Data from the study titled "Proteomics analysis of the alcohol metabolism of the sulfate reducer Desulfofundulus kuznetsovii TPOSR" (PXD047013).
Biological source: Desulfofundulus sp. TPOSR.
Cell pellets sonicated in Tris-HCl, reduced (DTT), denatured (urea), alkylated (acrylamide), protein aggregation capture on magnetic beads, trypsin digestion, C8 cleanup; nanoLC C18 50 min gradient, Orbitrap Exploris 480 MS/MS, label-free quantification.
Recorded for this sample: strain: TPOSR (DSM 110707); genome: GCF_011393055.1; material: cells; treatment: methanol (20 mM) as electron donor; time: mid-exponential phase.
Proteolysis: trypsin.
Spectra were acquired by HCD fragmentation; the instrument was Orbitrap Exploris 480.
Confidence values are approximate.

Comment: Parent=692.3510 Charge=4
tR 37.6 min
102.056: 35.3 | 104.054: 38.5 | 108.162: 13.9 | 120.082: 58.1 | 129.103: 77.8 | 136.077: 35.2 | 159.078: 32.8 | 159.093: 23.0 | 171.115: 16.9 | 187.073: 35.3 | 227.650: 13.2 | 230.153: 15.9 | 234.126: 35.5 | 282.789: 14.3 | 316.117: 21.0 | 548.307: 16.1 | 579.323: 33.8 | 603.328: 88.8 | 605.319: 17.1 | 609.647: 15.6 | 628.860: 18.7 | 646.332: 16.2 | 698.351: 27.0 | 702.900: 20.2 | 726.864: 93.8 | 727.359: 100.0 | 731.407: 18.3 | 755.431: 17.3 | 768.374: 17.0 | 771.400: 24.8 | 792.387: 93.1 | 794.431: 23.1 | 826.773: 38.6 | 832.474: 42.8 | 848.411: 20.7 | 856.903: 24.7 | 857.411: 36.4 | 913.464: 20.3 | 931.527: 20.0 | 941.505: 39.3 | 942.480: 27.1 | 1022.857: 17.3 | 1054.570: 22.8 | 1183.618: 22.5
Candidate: GEELDKVLGLEMGADDYVTKPFSPR
Estimated confidence: secure
Other possibilities: -
Formula: C122H192N30O41S | Mass error: +6.0 ppm | Bond coverage: 13 of 24 | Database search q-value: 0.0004 | Neutral mass: 2765.375 Da
Explained peaks:
102.056: imm(E)
104.054: imm(M)
120.082: imm(F)
136.077: imm(Y)
159.078: a2
171.115: internal LG
187.073: b2
230.153: internal TK
316.117: b3
603.328: y5
605.319: y10^2
698.351: y12^2
726.864: y13^2
731.407: y6
771.400: b7
792.387: y14^2
832.474: y7
856.903: y15^2
857.411: y15^2+i
913.464: y16^2
931.527: y8
941.505: b9
1054.570: b10
1183.618: b11